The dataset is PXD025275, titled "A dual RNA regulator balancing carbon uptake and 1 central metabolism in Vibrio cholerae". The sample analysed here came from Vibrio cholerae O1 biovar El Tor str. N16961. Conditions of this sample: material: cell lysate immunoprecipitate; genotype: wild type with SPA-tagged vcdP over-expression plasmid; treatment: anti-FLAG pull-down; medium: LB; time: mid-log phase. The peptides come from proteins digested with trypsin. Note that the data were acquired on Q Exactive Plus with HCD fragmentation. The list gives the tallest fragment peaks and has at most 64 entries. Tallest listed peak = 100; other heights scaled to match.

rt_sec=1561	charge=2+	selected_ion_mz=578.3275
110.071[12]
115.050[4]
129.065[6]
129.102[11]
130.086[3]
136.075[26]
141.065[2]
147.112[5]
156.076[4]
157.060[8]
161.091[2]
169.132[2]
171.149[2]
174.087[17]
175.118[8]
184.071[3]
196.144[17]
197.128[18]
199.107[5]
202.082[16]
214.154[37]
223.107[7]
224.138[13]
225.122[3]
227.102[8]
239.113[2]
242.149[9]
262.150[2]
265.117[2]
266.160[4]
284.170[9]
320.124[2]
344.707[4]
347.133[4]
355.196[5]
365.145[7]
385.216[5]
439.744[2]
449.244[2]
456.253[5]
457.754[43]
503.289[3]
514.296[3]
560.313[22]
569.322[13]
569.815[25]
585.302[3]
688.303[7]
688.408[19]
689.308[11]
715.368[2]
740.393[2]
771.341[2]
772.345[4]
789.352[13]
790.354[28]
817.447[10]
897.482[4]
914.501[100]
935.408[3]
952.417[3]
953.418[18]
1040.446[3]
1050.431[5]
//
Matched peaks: 914.50 [y8], 457.75 [y8(2+)], 214.15 [a2], 569.82 [precursor-NH3(2+)], 560.31 [y5], 688.41 [y6], 569.32 [precursor-H2O(2+)], 224.14 [b2-H2O], 817.45 [y7], 242.15 [b2], 227.10 [int PE], 175.12 [y1], 355.20 [int PEK], 199.11 [int PE-CO], 344.71 [y6(2+)], 897.48 [y8-NH3], 514.30 [y9(2+)], 225.12 [b2-NH3], 503.29 [y4], 449.24 [y8-NH3(2+)]
Best match: QLPEKGQTVR
ID confidence: 0.99
Modified residues: none
Matched intensity: 52%
Bond coverage: 7 of 9
Protein match: Transcription antitermination protein RfaH (rfaH, Q9KTB3)
Protein positions: 111-120
Protein's organism: Vibrio cholerae